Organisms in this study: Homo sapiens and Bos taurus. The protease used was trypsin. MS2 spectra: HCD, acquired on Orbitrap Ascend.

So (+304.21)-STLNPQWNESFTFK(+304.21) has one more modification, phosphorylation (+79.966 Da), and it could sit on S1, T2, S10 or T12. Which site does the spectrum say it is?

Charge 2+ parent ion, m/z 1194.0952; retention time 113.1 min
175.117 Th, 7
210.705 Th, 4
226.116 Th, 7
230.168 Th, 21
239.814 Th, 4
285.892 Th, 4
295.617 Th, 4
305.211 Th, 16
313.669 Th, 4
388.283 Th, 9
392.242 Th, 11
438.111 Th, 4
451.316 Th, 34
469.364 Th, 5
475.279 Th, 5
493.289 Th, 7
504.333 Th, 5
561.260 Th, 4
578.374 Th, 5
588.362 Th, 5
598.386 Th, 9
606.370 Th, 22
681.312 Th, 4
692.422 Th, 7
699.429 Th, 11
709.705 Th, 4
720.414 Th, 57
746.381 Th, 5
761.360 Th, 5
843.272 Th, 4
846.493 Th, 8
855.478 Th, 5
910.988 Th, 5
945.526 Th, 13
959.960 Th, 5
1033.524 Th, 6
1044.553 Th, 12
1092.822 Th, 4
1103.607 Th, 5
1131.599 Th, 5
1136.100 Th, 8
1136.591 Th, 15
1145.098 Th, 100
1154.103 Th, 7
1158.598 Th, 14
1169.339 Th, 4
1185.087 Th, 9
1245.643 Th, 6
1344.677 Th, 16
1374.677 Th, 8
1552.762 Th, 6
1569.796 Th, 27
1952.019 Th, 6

S10 is the modified position, so the peptide reads (+304.21)-STLNPQWNES(+79.97)FTFK(+304.21). The site that agrees with y3 at 699.429 and y4 at 846.493 is S10 and not T12. Checked against b3 at 606.370, b4 at 720.414 and b6 at 945.526: S10 fits, no fit for T2. b3 at 606.370, b4 at 720.414 and b6 at 945.526 will fit S10 but will not fit S1.

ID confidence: 99%
Fragment ions:
  226.116 int(PQ)
  305.211 tag ion
  392.242 b1
  451.316 y1
  475.279 b2-H2O
  493.289 b2
  578.374 a3
  588.362 b3-H2O
  598.386 y2
  606.370 b3
  692.422 a4
  699.429 y3
  720.414 b4
  846.493 y4
  945.526 b6
  1044.553 y6-H3PO4
  1103.607 a7
  1131.599 b7
  1145.098 prec-H3PO4^2
  1158.598 y7-H3PO4
  1185.087 prec-H2O^2
  1245.643 b8
  1344.677 y8-H3PO4
  1374.677 b9
  1569.796 y10-H3PO4